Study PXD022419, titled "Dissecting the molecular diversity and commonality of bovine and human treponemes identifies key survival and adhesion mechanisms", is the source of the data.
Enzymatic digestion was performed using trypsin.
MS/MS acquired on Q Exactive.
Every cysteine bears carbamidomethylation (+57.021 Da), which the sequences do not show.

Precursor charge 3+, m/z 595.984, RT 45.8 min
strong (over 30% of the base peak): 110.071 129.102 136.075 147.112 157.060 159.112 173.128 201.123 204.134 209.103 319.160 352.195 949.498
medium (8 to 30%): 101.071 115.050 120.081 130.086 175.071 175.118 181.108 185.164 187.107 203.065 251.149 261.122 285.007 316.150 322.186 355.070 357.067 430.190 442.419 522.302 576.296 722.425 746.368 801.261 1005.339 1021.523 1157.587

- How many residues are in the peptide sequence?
  It has 16 residues.

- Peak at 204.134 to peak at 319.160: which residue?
  Peak-to-peak difference 115.026; matches asparagine (N) with deamidation, residue mass 115.027.

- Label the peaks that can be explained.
  147.11: y1+; 204.13: y2+; 319.16: y3+; 576.30: y5+; 949.50: y8+; 1157.59: y10+; 203.07: b2+; 316.15: b3+; 129.10: y1-H2O+; 130.09: y1-NH3+; 187.11: y2-NH3+; 430.19: y4-H2O+; 175.07: a2+; 173.13: internal VT-CO; 181.11: internal HA-CO; 201.12: internal VT; 209.10: internal HA; 251.15: internal LH; 261.12: internal PY; 322.19: internal LHA; 352.20: internal TLH; 746.37: internal PYIKEN[Deamidated]; 110.07: imm H; 136.08: imm Y

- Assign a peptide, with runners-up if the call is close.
  SDIVTLHAPYIKEN[Deamidated]GK (almost certain)